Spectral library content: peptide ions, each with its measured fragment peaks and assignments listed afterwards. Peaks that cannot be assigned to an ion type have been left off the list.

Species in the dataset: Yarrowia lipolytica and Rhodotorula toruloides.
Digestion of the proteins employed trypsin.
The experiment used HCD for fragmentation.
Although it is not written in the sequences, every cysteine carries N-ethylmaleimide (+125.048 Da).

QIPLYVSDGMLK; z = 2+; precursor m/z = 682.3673
129.10 4 y1-H2O
136.07 6 Y immonium
147.11 4 y1
183.15 13 IP-CO internal
211.14 11 IP internal
214.15 58 a2
224.14 9 b2-H2O
242.15 17 b2
260.20 4 y2
322.17 3 b3-NH3
374.21 6 y3-NH3
448.26 10 y4
473.28 3 PLYV internal
561.80 48 y10^2
563.28 6 y5
650.32 20 y6
673.36 10 parent-H2O^2
749.39 19 y7
912.45 30 y8
1025.53 6 y9
1122.59 100 y10
Est. probability: 0.99

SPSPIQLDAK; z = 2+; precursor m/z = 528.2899
129.10 11 y1-H2O
130.09 5 y1-NH3
147.11 11 y1
157.10 51 a2
185.09 52 b2
218.15 36 y2
254.11 6 b3-H2O
272.12 22 b3
333.18 7 y3
339.20 4 PIQ internal
392.73 39 y7^2
427.24 27 y8-H2O^2
436.25 25 y8^2
446.26 11 y4
482.26 4 b5
484.77 34 y9^2
519.28 10 parent-H2O^2
557.29 5 y5-NH3
567.31 14 PIQLD internal
574.32 19 y5
687.40 15 y6
784.46 100 y7
838.43 12 b8
853.47 5 y8-H2O
871.49 72 y8
Est. probability: 0.99